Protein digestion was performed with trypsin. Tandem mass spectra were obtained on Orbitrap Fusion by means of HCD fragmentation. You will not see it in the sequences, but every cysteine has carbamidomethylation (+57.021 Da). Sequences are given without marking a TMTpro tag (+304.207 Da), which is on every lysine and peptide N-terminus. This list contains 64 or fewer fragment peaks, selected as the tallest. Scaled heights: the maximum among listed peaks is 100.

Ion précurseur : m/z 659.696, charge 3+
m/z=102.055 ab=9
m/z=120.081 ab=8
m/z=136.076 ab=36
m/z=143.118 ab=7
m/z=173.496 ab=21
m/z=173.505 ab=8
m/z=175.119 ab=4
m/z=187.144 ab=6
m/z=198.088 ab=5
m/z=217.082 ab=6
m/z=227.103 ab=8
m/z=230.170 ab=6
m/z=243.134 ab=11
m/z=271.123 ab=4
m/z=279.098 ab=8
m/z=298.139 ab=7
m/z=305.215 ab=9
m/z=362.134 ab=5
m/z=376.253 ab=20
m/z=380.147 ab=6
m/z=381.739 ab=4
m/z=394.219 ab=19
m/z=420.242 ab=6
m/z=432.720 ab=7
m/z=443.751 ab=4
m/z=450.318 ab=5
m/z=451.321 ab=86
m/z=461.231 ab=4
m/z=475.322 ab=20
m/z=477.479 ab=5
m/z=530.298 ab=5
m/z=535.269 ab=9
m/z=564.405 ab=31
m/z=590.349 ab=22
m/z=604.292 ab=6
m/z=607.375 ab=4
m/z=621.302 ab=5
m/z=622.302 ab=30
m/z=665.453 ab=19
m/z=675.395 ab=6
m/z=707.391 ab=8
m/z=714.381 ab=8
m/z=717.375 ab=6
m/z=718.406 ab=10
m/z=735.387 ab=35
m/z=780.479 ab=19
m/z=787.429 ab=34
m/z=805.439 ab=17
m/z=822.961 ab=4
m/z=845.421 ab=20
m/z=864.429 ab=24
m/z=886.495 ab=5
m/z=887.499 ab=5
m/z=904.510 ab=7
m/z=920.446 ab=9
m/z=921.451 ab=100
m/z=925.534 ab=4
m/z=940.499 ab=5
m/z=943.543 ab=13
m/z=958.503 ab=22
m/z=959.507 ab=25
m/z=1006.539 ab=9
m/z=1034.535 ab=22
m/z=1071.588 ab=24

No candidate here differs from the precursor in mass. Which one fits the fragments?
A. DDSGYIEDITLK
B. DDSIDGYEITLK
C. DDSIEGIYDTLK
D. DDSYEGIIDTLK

Choice C (DDSIEGIYDTLK). Matched b and y ions stand at 6 for A, 7 for B, 12 for C and 7 for D.

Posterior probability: 0.99
Fragment ions: {"b6": 921.451, "y1": 451.321, "Y immonium": 136.076, "b4": 735.387, "y2": 564.405, "b3": 622.302, "b5": 864.429, "b7": 1034.535, "y4": 780.479, "y3": 665.453, "y5": 943.543, "internal IE": 243.134, "b2": 535.269, "whole tag": 305.215, "a7": 1006.539, "E immonium": 102.055, "internal YD": 279.098, "a4": 707.391, "b1": 420.242, "b4-H2O": 717.375, "internal YDT": 380.147, "b3-H2O": 604.292, "internal DT": 217.082, "internal YDT-H2O": 362.134, "y4-H2O^2": 381.739, "y5-H2O": 925.534}